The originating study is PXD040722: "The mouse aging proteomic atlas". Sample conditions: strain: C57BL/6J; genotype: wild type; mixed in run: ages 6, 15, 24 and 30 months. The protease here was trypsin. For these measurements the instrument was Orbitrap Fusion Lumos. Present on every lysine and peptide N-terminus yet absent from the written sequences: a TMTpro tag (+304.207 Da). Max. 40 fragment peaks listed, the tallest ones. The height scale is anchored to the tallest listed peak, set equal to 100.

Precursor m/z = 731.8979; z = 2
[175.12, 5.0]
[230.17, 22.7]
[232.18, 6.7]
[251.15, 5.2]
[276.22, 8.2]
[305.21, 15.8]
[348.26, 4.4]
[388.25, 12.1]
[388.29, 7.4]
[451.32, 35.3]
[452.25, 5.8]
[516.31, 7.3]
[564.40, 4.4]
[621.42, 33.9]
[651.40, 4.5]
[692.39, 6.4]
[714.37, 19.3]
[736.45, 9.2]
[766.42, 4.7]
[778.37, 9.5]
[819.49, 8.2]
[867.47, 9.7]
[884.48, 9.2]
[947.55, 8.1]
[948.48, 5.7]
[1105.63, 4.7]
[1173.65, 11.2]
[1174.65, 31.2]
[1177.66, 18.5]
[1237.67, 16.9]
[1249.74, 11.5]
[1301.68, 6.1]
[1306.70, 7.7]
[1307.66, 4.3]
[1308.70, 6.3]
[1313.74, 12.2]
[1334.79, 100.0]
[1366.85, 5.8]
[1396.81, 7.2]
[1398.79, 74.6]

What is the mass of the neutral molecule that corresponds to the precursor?
1461.781 Da, calculated as (m/z − 1.00728) × 2.

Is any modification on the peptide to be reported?
Yes. Modification list: oxidation on M1 and oxidation on M3.

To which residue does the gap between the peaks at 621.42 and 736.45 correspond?
The gap is 115.03, which matches aspartate (D), residue mass 115.03.

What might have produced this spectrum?
M(ox)QM(ox)DGLK 0.99

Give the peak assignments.
  451.32 y1
  564.40 y2
  621.42 y3
  736.45 y4
  452.25 b1
  819.49 y5-CH4SO
  947.55 y6-CH4SO
  516.31 b2-CH4SO
  778.37 b4-CH4SO
  948.48 b6-CH4SO
  305.21 tag ion

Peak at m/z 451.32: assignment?
m/z 451.32: y1, the last residue (K), charge 1+.